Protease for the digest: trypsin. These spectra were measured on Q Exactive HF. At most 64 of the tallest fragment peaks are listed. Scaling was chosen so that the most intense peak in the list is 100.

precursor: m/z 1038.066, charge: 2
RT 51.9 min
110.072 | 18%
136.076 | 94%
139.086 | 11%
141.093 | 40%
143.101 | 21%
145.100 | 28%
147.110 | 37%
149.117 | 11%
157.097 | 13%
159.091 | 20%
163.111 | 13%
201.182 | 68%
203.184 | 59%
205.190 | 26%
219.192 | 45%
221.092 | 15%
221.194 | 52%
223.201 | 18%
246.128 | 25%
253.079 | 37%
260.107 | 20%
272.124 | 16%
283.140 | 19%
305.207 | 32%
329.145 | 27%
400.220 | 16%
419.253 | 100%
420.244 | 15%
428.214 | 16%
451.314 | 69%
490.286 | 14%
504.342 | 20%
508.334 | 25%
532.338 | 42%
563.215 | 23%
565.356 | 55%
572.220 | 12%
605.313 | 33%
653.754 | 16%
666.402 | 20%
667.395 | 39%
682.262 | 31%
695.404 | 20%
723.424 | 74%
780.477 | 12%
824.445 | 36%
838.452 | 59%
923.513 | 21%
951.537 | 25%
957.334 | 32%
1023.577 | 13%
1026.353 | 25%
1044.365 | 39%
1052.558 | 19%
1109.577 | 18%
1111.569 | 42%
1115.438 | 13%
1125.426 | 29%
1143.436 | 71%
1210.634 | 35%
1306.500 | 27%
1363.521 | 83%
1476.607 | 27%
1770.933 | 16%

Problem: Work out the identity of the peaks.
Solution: 136.076 imm Y, 159.091 imm W, 419.253 b(1)+, 451.314 y(1)+, 504.342 a(2)+, 532.338 b(2)+, 667.395 y(3)+, 695.404 b(3)+, 780.477 y(4)+, 824.445 b(4)+, 923.513 b(5)+, 1023.577 y(6)+, 1052.558 b(6)+, 1109.577 b(7)+

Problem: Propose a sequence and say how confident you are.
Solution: [iTRAQ8plex]-NIYEVEGWISEK[iTRAQ8plex], 0.99

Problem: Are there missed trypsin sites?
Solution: No missed sites.

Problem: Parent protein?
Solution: Putative spectrin beta chain, non-erythrocytic 2 isoform X1 (C7M84_022168, A0A423U7J3), residues 2635 to 2646 (not unique: other genes encoding it, 1).

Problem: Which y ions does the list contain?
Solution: y1, y3, y4 and y6.

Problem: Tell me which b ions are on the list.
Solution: b1, b2, b3, b4, b5, b6 and b7.